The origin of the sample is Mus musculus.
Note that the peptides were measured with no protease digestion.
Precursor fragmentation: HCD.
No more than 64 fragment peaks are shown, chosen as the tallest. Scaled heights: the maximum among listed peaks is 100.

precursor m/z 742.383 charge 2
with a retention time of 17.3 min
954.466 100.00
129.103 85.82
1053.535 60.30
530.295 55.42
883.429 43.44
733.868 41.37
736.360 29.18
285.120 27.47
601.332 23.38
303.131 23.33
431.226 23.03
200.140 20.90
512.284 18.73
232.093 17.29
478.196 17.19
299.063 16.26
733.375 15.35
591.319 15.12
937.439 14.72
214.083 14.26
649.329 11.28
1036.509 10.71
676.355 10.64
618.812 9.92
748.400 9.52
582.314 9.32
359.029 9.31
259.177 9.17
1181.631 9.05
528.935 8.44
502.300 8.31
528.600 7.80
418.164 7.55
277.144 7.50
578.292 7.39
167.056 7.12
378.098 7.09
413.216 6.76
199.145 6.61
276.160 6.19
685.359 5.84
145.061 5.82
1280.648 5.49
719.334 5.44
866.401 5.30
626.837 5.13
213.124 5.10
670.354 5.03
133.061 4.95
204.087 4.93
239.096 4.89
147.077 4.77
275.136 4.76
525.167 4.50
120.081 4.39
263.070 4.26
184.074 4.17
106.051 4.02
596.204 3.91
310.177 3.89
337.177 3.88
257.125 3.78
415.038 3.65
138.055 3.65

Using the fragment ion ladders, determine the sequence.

The precursor is at m/z 742.383, its charge is 2+, and its neutral mass is 1482.751 Da.

y-ion ladder, read starting at the C-terminus, from H2O plus a proton (19.018):
y1 133.061: +114.043 = N
y 578.292: +445.231 = a gap, not read here
y 649.329: +71.037 = A
y 736.360: +87.031 = S
y 883.429: +147.069 = F
y 954.466: +71.037 = A
y 1053.535: +99.069 = V
y 1181.631: +128.096 = K
From: last y ion; to: whole peptide (MH+); difference: 302.13 = a gap, not read here

The b ions, taken from the N-terminus, build up from a proton (1.007):
b2 145.061: +144.054 = a gap that fits G + S (order open)
b3 232.093: +87.032 = S
b4 303.131: +71.038 = A
b5 431.226: +128.095 = K
b6 530.295: +99.069 = V
b7 601.332: +71.037 = A
b8 748.400: +147.068 = F

What the steps support is <144.054>SAKVAFSA<445.231>N; they leave the rest open.

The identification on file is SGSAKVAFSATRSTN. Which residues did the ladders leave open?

The gap of 144.054 is SG, calculated 144.053.
The gap of 445.231 is TRST, calculated 445.228.
Total: 1482.743 Da calculated, 1482.751 Da from the precursor.

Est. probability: 99%
Identified fragments: 120.081 is immonium F, 133.061 is y1, 145.061 is b2, 200.140 is internal AK, 214.083 is b3-18, 232.093 is b3, 275.136 is a4, 285.120 is b4-18, 303.131 is b4, 413.216 is b5-18, 431.226 is b5, 502.300 is a6, 512.284 is b6-18, 530.295 is b6, 578.292 is y5, 582.314 is b12^2+, 591.319 is y11^2+, 601.332 is b7, 626.837 is y12^2+, 649.329 is y6, 670.354 is y13^2+, 676.355 is b14^2+, 719.334 is y7-17, 733.375 is precursor-18^2+, 733.868 is precursor-17^2+, 736.360 is y7, 748.400 is b8, 866.401 is y8-17, 883.429 is y8, 937.439 is y9-17, 954.466 is y9, 1036.509 is y10-17, 1053.535 is y10, 1181.631 is y11